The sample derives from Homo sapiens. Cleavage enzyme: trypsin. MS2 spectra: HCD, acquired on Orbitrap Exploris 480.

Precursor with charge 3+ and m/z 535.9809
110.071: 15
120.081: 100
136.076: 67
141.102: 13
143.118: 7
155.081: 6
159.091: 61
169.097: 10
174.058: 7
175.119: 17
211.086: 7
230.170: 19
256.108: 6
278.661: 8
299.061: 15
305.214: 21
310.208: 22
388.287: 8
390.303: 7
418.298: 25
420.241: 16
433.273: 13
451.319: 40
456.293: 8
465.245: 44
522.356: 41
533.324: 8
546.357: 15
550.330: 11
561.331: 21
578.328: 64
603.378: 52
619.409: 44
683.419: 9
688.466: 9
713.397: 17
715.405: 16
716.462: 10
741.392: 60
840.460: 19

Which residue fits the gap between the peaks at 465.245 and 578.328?
Delta = 113.083; match: leucine or isoleucine (L/I) (residue mass 113.084).

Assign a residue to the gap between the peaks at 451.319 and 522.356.
It works out to 71.037, which fits alanine (A) (residue mass 71.037).

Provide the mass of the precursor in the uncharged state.
Result 1604.921 Da; calc: (m/z − 1.00728) × 3.

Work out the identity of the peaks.
- F immonium, 120.08
- Y immonium, 136.08
- int PA-28, 141.10
- int PA, 169.10
- intact tag, 305.21
- y3(2+), 310.21
- y5(2+), 433.27
- y1, 451.32
- b1, 465.25
- y2, 522.36
- a2, 550.33
- b2, 578.33
- y3, 619.41
- a3, 713.40
- b3, 741.39
- b4, 840.46

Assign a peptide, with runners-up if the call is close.
[+304.2071]-C[+57.0215]LYVFPAK[+304.2071] (confident, 99%)

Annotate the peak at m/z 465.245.
m/z 465.245: b1, the first residue (C), charge 1+.

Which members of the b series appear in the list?
b1, b2, b3 and b4.

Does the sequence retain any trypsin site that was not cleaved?
Zero.

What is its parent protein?
(E3-independent) E2 ubiquitin-conjugating enzyme (UBE2O, Q9C0C9), residues 353 to 360.